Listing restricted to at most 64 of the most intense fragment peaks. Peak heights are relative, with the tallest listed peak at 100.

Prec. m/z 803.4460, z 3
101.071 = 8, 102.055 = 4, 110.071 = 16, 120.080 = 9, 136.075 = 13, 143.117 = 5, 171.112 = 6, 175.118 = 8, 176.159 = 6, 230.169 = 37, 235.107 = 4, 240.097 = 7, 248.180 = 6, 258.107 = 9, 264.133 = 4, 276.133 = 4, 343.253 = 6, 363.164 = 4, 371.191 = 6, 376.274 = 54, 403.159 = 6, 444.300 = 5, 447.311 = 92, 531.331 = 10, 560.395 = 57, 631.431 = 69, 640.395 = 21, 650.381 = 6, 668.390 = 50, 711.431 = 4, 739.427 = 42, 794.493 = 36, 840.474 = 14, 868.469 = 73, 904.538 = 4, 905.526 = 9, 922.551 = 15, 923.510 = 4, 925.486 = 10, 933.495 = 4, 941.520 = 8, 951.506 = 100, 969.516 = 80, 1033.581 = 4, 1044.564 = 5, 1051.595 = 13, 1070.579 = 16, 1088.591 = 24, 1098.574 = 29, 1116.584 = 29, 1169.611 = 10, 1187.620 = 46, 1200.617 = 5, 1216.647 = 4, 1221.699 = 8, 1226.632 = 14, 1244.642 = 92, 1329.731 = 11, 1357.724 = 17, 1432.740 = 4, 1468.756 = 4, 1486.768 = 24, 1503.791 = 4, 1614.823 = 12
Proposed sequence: (tmt)-LTSHAETFAGLEQYAIAK(tmt), 0.99
Mods: a TMT 6/10/11-plex tag on the N-terminus and a TMT 6/10/11-plex tag on K18
Formula: C104[13C]8H176N24[15N]2O32
Monoisotopic mass: 2407.3153 Da
Matched intensity: 93%
Bonds covered: 17 of 17
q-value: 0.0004
Protein: T-complex protein 1 subunit theta (NEMVEDRAFT_v1g244189, A7SBU6)
Organism: Nematostella vectensis
Neutral mass: 2407.316 Da
Peak labels:
b7-H2O+	951.506
b10+	1244.642
y2+	447.311
b7+	969.516
b6+	868.469
y4+	631.431
y3+	560.395
y1+	376.274
b4+	668.390
b9+	1187.620
b5+	739.427
cleaved tag	230.169
y5+	794.493
b8+	1116.584
b8-H2O+	1098.574
a8+	1088.591
b12+	1486.768
a4+	640.395
b11+	1357.724
imm(H)	110.071
y6+	922.551
a6+	840.474
b10-H2O+	1226.632
imm(Y)	136.075
y7+	1051.595
b13+	1614.823
a11+	1329.731
b3+	531.331
b9-H2O+	1169.611
imm(F)	120.080
EQ internal	258.107
y6-NH3+	905.526
a7+	941.520
y9+	1221.699
imm(Q)	101.071
EQ-H2O internal	240.097
GL internal	171.112
b1+	343.253
b4-H2O+	650.381
LEQ internal	371.191
b2+	444.300
GL-CO internal	143.117
a5+	711.431
QYA internal	363.164
a10+	1216.647
FAG internal	276.133
b12-H2O+	1468.756
y7-H2O+	1033.581
imm(E)	102.055
YA internal	235.107

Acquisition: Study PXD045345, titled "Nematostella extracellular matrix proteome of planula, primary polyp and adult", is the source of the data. Sample organism: Nematostella vectensis. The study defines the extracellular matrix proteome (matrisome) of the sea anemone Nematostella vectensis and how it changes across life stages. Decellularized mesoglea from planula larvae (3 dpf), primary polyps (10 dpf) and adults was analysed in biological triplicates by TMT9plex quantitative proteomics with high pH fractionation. Sample details: material: decellularized mesoglea (extracellular matrix). Digested with trypsin. Which instrument? Q Exactive.